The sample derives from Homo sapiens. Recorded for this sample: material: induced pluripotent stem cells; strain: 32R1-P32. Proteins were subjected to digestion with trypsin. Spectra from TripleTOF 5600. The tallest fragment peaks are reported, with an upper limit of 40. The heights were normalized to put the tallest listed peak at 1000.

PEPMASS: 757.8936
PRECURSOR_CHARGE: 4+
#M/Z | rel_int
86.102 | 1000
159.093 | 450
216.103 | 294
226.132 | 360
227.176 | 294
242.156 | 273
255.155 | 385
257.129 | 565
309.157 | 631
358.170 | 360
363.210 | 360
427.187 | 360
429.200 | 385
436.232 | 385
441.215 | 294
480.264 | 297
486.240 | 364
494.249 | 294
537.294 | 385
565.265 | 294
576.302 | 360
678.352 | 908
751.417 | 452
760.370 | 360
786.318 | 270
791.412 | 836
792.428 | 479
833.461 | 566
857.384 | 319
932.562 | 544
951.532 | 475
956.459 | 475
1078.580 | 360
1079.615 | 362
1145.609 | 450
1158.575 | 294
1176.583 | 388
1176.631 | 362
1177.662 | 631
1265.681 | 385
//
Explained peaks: y4 436.232 | y7 +TLT 751.417 | y9 +TV 951.532 | y12 +PGA 1176.631 | b8 857.384 | b9 +V 956.459 | y8-NH3 833.461
Candidates, best first:
1. SDVDALQQVVEEAVGQALPGATVTLTGGFR (low, 60%)